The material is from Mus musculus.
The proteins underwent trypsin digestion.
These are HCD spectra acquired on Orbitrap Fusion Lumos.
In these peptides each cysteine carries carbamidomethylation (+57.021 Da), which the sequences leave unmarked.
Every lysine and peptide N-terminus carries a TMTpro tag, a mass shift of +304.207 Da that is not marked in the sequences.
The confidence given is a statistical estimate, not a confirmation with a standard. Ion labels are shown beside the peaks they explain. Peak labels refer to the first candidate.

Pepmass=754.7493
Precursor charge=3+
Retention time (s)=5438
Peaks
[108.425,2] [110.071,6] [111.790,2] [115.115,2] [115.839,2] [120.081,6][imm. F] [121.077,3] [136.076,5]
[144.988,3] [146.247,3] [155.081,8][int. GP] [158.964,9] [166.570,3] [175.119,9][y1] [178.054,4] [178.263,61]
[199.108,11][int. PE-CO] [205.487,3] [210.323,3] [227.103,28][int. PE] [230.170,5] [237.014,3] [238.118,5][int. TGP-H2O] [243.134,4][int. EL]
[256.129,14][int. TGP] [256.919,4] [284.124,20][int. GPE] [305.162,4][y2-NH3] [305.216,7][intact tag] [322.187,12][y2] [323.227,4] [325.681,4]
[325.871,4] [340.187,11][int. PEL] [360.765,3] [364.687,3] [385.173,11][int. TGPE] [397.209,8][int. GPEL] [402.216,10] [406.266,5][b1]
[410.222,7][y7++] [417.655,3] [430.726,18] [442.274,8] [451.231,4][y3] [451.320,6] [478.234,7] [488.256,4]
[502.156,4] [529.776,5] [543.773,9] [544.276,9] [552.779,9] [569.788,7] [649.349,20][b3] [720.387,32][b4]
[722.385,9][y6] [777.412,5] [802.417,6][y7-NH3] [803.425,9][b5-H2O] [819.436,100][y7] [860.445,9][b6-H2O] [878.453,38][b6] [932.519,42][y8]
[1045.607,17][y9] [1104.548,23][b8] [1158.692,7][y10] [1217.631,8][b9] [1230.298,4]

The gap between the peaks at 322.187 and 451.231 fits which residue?
Observed 129.044, residue mass 129.043, matched to glutamate (E).

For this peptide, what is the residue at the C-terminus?
R (arginine).

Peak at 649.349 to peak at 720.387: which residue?
The residue matching the gap of 71.038 is alanine (A), residue mass 71.037.

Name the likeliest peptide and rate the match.
TQDATGPELILPASIEFR
Match probability: 0.99

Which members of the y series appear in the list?
y1, y2, y3, y6, y7, y8, y9 and y10.

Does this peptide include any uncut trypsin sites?
No missed cleavages.